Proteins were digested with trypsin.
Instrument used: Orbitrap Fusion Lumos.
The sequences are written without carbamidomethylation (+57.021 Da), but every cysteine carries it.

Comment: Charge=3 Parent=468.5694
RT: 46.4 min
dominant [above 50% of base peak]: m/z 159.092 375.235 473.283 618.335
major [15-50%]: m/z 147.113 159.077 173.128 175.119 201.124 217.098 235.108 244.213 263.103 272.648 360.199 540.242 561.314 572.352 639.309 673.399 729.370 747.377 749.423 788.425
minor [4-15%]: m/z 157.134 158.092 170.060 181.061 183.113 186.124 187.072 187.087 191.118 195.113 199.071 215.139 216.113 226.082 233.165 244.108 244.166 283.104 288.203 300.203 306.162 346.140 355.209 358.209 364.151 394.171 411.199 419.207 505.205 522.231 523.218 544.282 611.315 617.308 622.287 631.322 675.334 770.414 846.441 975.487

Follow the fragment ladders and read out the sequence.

Precursor m/z = 468.5694, charge = 3+, neutral mass = 1402.686 Da.

y ladder from the C-terminus, baseline water + proton = 19.018:
y1 175.119: +156.101 = R
y2 288.203: +113.084 = L/I
y3 375.235: +87.032 = S
y4 561.314: +186.079 = W
y5 618.335: +57.021 = G
y6 747.377: +129.042 = E
y7 846.441: +99.064 = V
y8 975.487: +129.046 = E
The whole peptide (MH+) lies 428.21 above the last y ion, matching an unresolved gap

Result: [428.21]EVEGWSLR, incomplete where a mass is shown. Read L as L or I.

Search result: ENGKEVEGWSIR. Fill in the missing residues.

428.21 Da is ENGK, whose residues add up to 428.202.
Peptide mass: 1402.684 Da (calculated).

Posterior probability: 99%
Labelled peaks:
| m/z | ion |
|---|---|
| 175.12 | y1 |
| 288.20 | y2 |
| 375.24 | y3 |
| 561.31 | y4 |
| 618.34 | y5 |
| 747.38 | y6 |
| 846.44 | y7 |
| 975.49 | y8 |
| 158.09 | y1-NH3 |
| 358.21 | y3-NH3 |
| 544.28 | y4-NH3 |
| 272.65 | y4-NH3++ |
| 729.37 | y6-H2O |
| 226.08 | b2-H2O |
| 283.10 | b3-H2O |
| 411.20 | b4-H2O |
| 540.24 | b5-H2O |
| 639.31 | b6-H2O |
| 159.08 | EG-CO internal |
| 173.13 | SI-CO internal |
| 183.11 | SI-H2O internal |
| 186.12 | GK internal |
| 187.07 | EG internal |
| 201.12 | SI internal |
| 216.11 | GW-CO internal |
| 244.11 | GW internal |
| 159.09 | imm(W) |